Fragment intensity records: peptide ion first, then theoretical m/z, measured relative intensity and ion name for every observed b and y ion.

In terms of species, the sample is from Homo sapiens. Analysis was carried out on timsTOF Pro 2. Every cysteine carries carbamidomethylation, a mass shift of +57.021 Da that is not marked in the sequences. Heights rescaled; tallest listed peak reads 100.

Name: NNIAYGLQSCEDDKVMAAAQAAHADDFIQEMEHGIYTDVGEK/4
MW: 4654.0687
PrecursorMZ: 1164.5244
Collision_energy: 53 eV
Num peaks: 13
342.177 82 b(3)+
413.214 57 b(4)+
432.245 91 y(4)+
559.777 100 y(10)++
576.278 81 b(5)+
633.299 88 b(6)+
648.320 89 y(6)+
874.442 34 b(8)+
948.446 80 y(16)++
981.489 77 y(9)+
990.943 75 b(18)++
1167.521 60 y(20)++
1524.197 63 y(28)++

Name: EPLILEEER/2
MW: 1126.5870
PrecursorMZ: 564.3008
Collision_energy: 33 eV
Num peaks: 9
304.162 22 y(2)+
340.187 16 b(3)+
433.204 26 y(3)+
562.247 44 y(4)+
675.331 100 y(5)+
695.397 21 b(6)+
788.415 48 y(6)+
901.499 37 y(7)+
998.552 9 y(8)+

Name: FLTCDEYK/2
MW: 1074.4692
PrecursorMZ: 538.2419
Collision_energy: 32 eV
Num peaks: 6
310.176 56 y(2)+
439.219 20 y(3)+
554.246 36 y(4)+
714.276 34 y(5)+
815.324 100 y(6)+
928.408 14 y(7)+